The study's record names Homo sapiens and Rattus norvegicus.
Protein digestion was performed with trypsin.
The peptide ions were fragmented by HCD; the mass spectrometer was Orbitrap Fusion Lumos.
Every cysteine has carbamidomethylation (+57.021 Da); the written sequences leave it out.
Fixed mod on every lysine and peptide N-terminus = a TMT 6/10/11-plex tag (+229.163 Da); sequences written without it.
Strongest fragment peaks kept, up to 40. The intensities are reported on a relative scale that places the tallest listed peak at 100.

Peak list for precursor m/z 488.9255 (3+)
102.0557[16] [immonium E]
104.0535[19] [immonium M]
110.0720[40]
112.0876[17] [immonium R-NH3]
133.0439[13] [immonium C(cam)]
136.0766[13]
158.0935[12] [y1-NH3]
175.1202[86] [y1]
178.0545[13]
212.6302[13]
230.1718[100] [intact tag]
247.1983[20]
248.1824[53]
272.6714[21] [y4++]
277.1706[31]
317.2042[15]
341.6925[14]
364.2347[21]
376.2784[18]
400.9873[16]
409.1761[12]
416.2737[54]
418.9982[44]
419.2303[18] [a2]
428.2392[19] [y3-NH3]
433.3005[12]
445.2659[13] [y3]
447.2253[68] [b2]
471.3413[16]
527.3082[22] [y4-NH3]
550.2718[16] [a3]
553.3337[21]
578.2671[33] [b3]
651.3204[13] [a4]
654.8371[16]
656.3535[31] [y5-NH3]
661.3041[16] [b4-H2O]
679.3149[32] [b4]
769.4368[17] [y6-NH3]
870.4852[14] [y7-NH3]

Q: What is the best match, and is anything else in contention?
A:
- GCMTLEVNRR: very strong, 99%